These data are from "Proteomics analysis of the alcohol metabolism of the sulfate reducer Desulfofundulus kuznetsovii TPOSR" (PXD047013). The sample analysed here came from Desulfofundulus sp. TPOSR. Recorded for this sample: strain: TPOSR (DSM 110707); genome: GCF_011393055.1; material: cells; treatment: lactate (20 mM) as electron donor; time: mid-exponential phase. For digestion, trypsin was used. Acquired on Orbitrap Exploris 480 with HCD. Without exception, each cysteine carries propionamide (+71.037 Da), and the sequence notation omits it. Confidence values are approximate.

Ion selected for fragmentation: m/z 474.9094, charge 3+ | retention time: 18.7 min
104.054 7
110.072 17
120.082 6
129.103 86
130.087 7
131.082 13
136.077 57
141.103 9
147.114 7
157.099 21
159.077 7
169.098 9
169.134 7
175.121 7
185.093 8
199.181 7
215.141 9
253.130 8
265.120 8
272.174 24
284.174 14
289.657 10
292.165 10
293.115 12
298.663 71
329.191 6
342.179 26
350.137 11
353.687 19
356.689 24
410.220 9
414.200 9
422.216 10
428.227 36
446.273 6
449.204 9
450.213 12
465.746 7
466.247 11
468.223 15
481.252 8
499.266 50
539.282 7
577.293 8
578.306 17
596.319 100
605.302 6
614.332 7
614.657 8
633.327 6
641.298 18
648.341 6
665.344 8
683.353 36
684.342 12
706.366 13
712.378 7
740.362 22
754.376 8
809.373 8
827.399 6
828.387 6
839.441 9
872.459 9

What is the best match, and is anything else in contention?
  YKYEGVSPAGSHK (near certain)

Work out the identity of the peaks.
immonium H 110.072, y1-H2O 129.103, y1-NH3 130.087, immonium Y 136.077, int(PA-CO) 141.103, y1 147.114, int(GV) 157.099, int(PA) 169.098, int(SP) 185.093, int(YE-CO) 265.120, y2 284.174, y6-H2O^2 289.657, b2 292.165, int(YE) 293.115, y6^2 298.663, y7^2 342.179, int(YEG) 350.137, y4-H2O 410.220, b7^2 414.200, y4 428.227, int(YEGV) 449.204, int(PAGSH) 450.213, y5-H2O 481.252, y5 499.266, y6-H2O 578.306, y6 596.319, b5 641.298, y7-H2O 665.344, y7 683.353, b6 740.362, b7 827.399, y9 839.441

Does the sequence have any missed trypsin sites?
Total missed: 1 (after K2).

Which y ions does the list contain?
y1, y2, y4, y5, y6, y7 and y9.